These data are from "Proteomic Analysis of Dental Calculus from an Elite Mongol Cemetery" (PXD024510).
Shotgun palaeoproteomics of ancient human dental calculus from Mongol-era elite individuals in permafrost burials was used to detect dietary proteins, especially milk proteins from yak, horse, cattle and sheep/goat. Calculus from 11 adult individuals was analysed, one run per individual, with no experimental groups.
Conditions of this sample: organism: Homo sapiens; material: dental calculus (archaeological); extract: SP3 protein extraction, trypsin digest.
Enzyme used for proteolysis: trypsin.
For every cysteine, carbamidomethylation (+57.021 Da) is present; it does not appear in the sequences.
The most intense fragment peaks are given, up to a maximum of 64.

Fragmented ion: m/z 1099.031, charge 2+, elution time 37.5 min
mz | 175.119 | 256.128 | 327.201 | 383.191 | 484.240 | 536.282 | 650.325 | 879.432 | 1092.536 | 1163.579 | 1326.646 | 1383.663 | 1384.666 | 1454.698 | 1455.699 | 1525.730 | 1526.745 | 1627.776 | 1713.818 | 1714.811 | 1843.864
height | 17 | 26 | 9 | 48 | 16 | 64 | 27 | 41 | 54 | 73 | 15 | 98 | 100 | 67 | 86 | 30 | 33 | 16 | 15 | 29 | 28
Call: TPGVESTAAGYAGGVTQNPTYR, 99%
Modifications: none | Chemical formula: C94H145N27O34 | Theoretical neutral mass: 2196.0447 Da | Backbone bonds with an ion: 12 of 21 | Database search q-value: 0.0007 | Order not fixed by the main ion series: T1-G3, V4-E5, S6-T7, G13-V15, T16-Q17, P19-Y21
Assigned peaks: 175.12 [y1] | 536.28 [y4] | 650.33 [y5] | 879.43 [y7] | 1092.54 [y10] | 1163.58 [y11] | 1326.65 [y12] | 1383.66 [y13] | 1454.70 [y14] | 1525.73 [y15] | 1713.82 [y17] | 256.13 [b3] | 484.24 [b5] | 383.19 [int(PGVE)] | 1384.67 [y13 M+1] | 1455.70 [y14 M+1] | 1526.75 [y15 M+1] | 1714.81 [y17 M+1]